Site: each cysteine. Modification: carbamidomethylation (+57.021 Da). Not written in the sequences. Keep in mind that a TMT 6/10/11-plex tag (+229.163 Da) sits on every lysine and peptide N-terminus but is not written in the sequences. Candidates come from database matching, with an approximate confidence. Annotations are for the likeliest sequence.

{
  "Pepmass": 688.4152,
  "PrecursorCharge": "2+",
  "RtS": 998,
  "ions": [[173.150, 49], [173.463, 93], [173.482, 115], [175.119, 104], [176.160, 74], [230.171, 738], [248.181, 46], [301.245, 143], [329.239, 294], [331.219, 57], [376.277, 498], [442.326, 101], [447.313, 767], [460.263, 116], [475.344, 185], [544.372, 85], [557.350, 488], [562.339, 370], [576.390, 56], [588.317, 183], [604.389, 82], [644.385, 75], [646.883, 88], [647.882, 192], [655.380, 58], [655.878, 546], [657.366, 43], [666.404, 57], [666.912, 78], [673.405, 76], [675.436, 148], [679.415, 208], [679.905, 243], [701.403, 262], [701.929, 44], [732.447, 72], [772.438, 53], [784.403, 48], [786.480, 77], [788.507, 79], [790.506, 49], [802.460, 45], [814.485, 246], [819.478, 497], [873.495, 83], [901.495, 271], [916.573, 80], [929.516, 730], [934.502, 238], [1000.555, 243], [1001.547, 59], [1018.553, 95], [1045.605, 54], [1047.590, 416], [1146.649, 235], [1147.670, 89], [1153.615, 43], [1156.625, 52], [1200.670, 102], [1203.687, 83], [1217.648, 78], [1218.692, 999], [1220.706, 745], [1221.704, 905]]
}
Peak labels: 230.171 cleaved tag; 301.245 a1+; 329.239 b1+; 376.277 y1+; 442.326 b2+; 475.344 y2+; 557.350 b3+; 604.389 y3+; 644.385 b4+; 679.415 prec-H2O++; 679.905 prec-NH3++; 732.447 y4+; 772.438 b5+; 802.460 y5-NH3+; 819.478 y5+; 873.495 a6+; 901.495 b6+; 934.502 y6+; 1000.555 b7+; 1047.590 y7+
Sequence: VLDSQEVK
Probability correct: 99%
Modifications: only the fixed ones
Matched intensity: 37%
Bond coverage: 7 of 7
Protein match: Protein MAK16 homolog (CHLRE_02g145231v5, A8J0V5)
Position in protein: 188-195
Taxon: Chlamydomonas reinhardtii
Observed mass: 1374.816 Da

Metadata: The sample material stems from Chlamydomonas reinhardtii. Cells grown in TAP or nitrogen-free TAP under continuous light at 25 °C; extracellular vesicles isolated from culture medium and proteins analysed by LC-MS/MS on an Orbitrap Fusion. Experimental condition: material: extracellular vesicles from culture medium. The digesting enzyme was trypsin. MS2 spectra: HCD, acquired on Orbitrap Fusion.